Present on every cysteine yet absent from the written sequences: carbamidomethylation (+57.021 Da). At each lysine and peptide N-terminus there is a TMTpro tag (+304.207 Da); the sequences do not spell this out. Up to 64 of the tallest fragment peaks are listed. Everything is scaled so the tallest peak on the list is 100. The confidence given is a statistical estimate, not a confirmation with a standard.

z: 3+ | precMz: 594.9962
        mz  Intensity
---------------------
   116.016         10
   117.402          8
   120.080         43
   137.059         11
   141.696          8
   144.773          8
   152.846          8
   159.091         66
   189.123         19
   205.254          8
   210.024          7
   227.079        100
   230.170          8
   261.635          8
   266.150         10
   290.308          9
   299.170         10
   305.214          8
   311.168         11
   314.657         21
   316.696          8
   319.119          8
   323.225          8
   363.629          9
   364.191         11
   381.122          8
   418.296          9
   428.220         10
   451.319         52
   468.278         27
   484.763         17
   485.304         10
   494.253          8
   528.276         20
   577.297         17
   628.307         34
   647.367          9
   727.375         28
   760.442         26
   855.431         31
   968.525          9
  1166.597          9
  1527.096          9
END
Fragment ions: 189.123 y2 +IG | 468.278 b1 +Y | 628.307 b2 +C | 727.375 b3 +V | 855.431 b4 +Q | 968.525 b5 +L | 299.170 int(IQG) | 305.214 intact tag
Putative peptide: YCVQLSQIQGLIG - 99%
Backbone bonds with an ion: 6 of 12
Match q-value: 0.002

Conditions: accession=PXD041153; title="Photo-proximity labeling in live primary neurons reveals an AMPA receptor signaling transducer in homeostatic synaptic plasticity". Sample source (organism): Rattus norvegicus. Photo-proximity labeling with antibody-conjugated flavin photocatalysts was used in live primary rat neurons to biotinylate and recover proteins near the GluA1 subunit of AMPA receptors. Enriched proteins were quantified by TMT multiplexed proteomics to find interactors, leading to a calcium sensor involved in homeostatic plasticity. Sample details: material: primary neurons. The digest was prepared with trypsin. Tandem mass spectra were obtained on Orbitrap Exploris 480. Peaks come from MaxQuant's processed lists, in which most multiply charged fragments are given as 1+.